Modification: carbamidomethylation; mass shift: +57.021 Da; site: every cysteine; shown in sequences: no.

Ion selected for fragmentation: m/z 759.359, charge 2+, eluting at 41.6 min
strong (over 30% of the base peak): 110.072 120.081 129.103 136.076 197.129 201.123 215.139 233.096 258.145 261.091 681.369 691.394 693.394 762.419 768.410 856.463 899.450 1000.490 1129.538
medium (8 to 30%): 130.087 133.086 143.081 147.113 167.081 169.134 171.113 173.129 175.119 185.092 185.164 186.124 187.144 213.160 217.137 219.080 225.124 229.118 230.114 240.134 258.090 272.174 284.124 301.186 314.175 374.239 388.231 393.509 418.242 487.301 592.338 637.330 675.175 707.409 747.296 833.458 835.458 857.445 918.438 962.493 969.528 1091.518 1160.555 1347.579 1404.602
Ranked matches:
  LGSMETMSPVYFR | 99%
Modifications: none
Molecular formula: C67H104N16O20S2
Calculated monoisotopic mass: 1516.7054 Da
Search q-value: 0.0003
Protein: inorganic diphosphatase (ANACAC_00651, B0MAS5)
Location: 334-346
Species: Anaerostipes caccae
Residues the ladder does not order: L1-G2, P9-F12
Labelled peaks:
120.081: immonium F
136.076: immonium Y
171.113: b2
175.119: y1
240.134: b3-H2O
258.145: b3
681.369: y5
768.410: y6
899.450: y7
1000.490: y8
1129.538: y9

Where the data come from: Species in the dataset: Anaerostipes caccae and Pseudoramibacter alactolyticus. Sample conditions: material: cells; time: mid-exponential phase. Proteolysis: trypsin. Acquired on Q Exactive with HCD.